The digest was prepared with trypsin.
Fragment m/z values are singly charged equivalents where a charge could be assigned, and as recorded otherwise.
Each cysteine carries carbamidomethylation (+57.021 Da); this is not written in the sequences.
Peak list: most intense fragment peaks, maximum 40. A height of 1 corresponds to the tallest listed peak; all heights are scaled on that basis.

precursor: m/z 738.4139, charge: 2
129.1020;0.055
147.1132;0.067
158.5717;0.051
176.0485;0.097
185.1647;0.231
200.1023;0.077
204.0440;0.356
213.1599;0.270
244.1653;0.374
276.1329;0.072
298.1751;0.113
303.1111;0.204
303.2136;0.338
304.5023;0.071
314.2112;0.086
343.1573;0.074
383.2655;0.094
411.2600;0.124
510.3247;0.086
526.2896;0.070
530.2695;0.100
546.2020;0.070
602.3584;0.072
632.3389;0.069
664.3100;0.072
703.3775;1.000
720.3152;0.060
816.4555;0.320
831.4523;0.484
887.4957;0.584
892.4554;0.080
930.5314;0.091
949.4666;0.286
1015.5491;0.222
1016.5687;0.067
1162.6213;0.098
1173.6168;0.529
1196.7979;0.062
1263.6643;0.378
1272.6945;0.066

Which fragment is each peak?
  303.2136 y2 +KR
  703.3775 y6
  816.4555 y7 +L
  887.4957 y8 +A
  1015.5491 y9 +Q
  1162.6213 y10 +F
  1263.6643 y11 +T
  632.3389 y11 2+
  213.1599 b2 +IV
  314.2112 b3 +T
  1173.6168 b11
  185.1647 a2
  200.1023 internal QA
  276.1329 internal FQ

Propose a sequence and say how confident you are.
{"IVTFQALPTSDKR": "99%"}